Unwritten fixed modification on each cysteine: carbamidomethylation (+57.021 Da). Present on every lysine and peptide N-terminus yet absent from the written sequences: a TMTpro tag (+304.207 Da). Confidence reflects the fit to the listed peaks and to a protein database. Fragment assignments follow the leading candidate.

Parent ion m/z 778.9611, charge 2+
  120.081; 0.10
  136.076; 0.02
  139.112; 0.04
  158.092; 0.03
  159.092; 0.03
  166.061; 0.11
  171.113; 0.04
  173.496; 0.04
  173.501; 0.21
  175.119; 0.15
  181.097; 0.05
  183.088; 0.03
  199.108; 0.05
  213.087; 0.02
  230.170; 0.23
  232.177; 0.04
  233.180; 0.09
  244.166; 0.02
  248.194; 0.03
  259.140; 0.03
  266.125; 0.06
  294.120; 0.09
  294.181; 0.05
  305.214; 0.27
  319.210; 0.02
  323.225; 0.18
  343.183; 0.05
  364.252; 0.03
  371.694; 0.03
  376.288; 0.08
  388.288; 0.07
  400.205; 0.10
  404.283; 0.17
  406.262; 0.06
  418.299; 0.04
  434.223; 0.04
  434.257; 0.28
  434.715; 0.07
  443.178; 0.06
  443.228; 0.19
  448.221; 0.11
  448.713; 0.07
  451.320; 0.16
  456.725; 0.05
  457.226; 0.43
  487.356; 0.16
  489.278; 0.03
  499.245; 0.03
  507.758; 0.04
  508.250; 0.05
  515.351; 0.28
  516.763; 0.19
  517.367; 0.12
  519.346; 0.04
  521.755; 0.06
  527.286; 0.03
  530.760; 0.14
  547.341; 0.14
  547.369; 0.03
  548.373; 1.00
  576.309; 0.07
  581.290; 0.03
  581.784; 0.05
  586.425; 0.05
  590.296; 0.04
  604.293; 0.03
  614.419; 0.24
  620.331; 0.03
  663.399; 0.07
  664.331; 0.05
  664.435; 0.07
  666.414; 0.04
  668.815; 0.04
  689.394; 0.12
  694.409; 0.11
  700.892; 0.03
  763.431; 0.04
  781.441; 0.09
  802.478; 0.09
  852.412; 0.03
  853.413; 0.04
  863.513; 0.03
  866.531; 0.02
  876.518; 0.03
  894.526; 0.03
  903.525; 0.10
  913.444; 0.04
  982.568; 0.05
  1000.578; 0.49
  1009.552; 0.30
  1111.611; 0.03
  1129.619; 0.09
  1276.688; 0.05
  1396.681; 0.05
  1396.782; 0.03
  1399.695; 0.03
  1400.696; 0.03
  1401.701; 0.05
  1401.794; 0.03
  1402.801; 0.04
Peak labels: y1+ +K 451.32, y2+ +P 548.37, y3+ +D 663.40, y5+ +SI 863.51, b1+ +E 434.26, b2+ +L 547.34, b3+ +F 694.41, b4+ +S 781.44, b5+ +I 894.53, b6+ +D 1009.55, b4-H2O+ 763.43, b5-H2O+ 876.52, a1+ 406.26, a2+ 519.35, a3+ 666.41, a5+ 866.53, immonium F 120.08, tag ion 305.21
Proposed peptide: ELFSIDPK (near certain)
PTMs: only the fixed ones | Intensity explained: 30% | Cleavages seen: 7 of 7 | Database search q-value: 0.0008 | Protein's organism: Rattus norvegicus | Residues whose order the peaks leave open: none

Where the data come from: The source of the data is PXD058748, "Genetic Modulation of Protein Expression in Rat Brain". Taxon: Rattus norvegicus. Experimental condition: material: whole brain. Digestion of the proteins employed trypsin. Fragmentation: HCD; instrument: Orbitrap Fusion.